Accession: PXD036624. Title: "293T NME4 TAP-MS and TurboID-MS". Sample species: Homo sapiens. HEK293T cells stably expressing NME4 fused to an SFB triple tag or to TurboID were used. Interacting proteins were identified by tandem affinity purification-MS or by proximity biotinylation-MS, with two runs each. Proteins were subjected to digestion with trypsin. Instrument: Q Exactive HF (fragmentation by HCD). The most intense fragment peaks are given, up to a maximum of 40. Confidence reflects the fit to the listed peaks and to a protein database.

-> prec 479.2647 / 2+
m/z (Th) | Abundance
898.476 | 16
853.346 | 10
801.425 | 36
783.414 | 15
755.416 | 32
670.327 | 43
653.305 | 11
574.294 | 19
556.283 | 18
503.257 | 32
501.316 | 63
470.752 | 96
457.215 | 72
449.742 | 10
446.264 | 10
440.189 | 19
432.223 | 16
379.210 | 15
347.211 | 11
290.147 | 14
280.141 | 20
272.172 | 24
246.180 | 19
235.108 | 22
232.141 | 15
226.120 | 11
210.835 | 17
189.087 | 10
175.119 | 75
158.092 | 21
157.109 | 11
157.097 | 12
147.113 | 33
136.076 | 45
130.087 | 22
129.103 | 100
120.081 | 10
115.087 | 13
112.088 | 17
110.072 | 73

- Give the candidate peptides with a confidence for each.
  RGGADVNIR
Chance of being right: 0.99

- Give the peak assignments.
  112.088: imm R-NH3, 157.109: y1-H2O+, 158.092: y1-NH3+, 175.119: y1+, 440.189: b5-NH3+, 457.215: b5+, 470.752: precursor-NH3++, 501.316: y4+, 556.283: b6+, 653.305: b7-NH3+, 670.327: b7+, 755.416: a8+, 783.414: b8+, 801.425: y8+

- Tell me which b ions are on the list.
  b5, b6, b7 and b8.

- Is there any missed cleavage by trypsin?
  1, after R1.